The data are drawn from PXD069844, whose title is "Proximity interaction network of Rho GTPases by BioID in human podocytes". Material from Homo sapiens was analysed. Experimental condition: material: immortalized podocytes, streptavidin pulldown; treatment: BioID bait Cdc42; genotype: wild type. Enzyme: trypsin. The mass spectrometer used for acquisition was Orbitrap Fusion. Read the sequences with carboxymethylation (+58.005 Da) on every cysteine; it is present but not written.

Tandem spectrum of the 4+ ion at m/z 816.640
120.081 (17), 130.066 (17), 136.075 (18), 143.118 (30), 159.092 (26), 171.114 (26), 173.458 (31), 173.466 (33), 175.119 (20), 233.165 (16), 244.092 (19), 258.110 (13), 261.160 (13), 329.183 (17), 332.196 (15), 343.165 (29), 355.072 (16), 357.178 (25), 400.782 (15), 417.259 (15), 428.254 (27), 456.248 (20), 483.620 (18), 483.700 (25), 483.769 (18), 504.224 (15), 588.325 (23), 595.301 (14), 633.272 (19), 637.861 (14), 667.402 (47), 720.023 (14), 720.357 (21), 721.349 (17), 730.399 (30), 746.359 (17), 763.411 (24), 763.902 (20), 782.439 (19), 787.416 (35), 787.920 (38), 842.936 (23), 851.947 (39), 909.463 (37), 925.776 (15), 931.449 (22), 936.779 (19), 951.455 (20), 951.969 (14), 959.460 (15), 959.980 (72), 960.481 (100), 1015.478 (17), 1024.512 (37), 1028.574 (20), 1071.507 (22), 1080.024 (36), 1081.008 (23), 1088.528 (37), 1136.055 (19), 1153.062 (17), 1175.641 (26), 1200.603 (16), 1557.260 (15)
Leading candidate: VAGDLPYGWEQETDENGQVFFVDHINKR
ID confidence: 99%
PTMs: none | Theoretical neutral mass: 3262.5320 Da | Intensity explained: 67% | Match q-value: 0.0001 | Precursor neutral mass: 3262.531 Da | Order not shown by the fragments: V1-A2, G3-D4, P6-W9, G17-Q18, F21-V22, H24-I25, N26-K27
Labelled peaks:
ion	m/z
imm F	120.08
imm Y	136.08
a(2)	143.12
imm W	159.09
b(2)	171.11
y(1)	175.12
int. EN	244.09
int. EQ	258.11
b(4)	343.17
int. AGDL	357.18
y(3)	417.26
a(5)	428.25
b(5)	456.25
int. PYGW	504.22
y(9)++	588.33
int. PYGWE	633.27
y(10)++	637.86
y(5)	667.40
y(12)++	730.40
y(6)	782.44
y(13)++	787.42
y(13)++ isotope	787.92
y(14)-H2O++	842.94
y(14)++	851.95
y(15)++	909.46
y(23)+++	936.78
y(16)-NH3++	951.46
b(9)	959.46
y(16)++	959.98
y(16)++ isotope	960.48
y(17)-H2O++	1015.48
y(17)++	1024.51
y(8)	1028.57
y(18)-NH3++	1080.02
y(18)++	1088.53
y(19)++	1153.06
y(9)	1175.64